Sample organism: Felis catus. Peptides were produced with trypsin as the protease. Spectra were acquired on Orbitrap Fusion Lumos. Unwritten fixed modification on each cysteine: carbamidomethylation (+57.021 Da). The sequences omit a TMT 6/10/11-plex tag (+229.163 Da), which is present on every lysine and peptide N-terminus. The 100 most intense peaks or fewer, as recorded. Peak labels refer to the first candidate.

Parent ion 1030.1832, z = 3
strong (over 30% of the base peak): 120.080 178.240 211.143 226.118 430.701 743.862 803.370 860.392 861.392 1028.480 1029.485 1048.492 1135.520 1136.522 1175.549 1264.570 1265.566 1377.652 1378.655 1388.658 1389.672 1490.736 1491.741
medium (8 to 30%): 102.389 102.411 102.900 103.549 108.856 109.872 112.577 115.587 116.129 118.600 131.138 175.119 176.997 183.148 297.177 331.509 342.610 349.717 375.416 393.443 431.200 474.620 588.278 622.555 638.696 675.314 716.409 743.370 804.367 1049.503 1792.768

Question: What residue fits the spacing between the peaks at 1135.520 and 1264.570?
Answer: Observed difference: 129.050. Matching residue: glutamate (E). Residue mass: 129.043.

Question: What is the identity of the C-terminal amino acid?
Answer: Arginine, symbol R.

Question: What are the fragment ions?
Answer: 120.080 [imm(F)] | 131.138 [tag reporter] | 175.119 [y1] | 183.148 [PL-CO internal] | 211.143 [PL internal] | 226.118 [GPA internal] | 675.314 [b4] | 803.370 [b5] | 804.367 [b5 isotope] | 860.392 [b6] | 861.392 [b6 isotope] | 1028.480 [b8] | 1029.485 [b8 isotope] | 1048.492 [y8] | 1049.503 [y8 isotope] | 1135.520 [y9] | 1136.522 [y9 isotope] | 1175.549 [b9] | 1264.570 [y10] | 1265.566 [y10 isotope] | 1377.652 [y11] | 1378.655 [y11 isotope] | 1388.658 [b11] | 1389.672 [b11 isotope] | 1490.736 [y12] | 1491.741 [y12 isotope]

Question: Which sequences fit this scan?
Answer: DSENQGPAFVNPLILESPEEEELFR
How sure: 99%

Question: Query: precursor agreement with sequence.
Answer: Taking 1030.1819 as the calculated m/z, the error equals +1.2 ppm.

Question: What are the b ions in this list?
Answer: b4, b5, b6, b8, b9 and b11.

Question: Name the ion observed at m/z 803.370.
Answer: Peak at m/z 803.370, assigned b5: the first 5 residues (DSENQ), charge 1+.

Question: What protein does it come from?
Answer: HotDog ACOT-type domain-containing protein (ACOT9, A0ABI7VY20), residues 217 to 241.